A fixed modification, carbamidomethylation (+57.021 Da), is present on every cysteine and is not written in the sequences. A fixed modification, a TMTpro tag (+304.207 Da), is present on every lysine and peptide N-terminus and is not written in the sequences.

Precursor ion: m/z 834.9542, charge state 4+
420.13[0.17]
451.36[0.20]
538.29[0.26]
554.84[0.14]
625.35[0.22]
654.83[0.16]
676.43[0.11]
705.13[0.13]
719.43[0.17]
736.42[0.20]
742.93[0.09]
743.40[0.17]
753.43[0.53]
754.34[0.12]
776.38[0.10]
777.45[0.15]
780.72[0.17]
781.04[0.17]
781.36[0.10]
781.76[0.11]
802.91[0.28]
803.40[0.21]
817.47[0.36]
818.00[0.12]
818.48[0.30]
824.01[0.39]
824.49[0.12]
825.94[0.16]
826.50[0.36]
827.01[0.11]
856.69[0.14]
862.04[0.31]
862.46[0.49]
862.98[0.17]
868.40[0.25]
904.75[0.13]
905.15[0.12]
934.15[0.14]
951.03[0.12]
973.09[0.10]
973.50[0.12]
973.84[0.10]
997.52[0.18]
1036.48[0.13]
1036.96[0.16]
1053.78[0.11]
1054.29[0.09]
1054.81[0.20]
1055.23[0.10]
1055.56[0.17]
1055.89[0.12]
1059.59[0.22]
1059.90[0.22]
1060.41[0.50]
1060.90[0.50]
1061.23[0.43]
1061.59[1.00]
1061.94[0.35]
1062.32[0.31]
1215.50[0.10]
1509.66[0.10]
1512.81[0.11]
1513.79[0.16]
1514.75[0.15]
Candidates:
1. DKQQAEENEKNLEDQSSK (confident, 99%)
Chemical formula: C116[13C]28H238N30[15N]8O50
Theoretical neutral mass: 3335.7951 Da
Precursor mass error: -2.2 ppm
Bonds covered: 11 of 17
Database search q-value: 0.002
Protein match: Raftlin (RFTN1, Q14699)
Taxon: Homo sapiens
Neutral mass: 3335.788 Da
Peak identities:
b1: 420.13
y1: 451.36
y2: 538.29
b4++: 554.84
y3: 625.35
b6++: 654.83
b7++: 719.43
y4-NH3: 736.42
y4: 753.43
y4 13C: 754.34
b8++: 776.38
b13+++: 824.01
a2: 824.49
b14+++: 862.46
y5: 868.40
b16+++: 934.15
y17+++: 973.50
y6: 997.52

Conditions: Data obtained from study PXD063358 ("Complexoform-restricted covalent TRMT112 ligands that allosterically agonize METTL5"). The biological source of the sample is Homo sapiens. Chemical proteomic (activity-based protein profiling) study of bicyclopyrrolidine acrylamide stereoprobes to find proteins they engage stereoselectively in human cancer cells, leading to a TRMT112 ligand that acts only in the METTL5 complex. These runs are fractions of one TMT multiplex from protein-directed ABPP in Ramos cells pretreated with non-alkyne competitors or DMSO and then with stereomatched alkyne probes. Experimental condition: strain: Ramos; material: cells; extract: streptavidin enrichment of probe-labelled proteins (protein-directed ABPP); method: TMT multiplex, MS3, Orbitrap; multiplexed conditions: DMSO or competitors FWG-1A, FWG-1B, FWG-2A, FWG-2B (50 µM, 3 h) followed by alkyne probes FWG-3A, FWG-3B, FWG-4A, FWG-4B (10 µM, 1 h); fraction: 05. Protease for the digest: trypsin. The technique used to fragment the peptides was CID. Fragment tolerance: 0.5 m/z.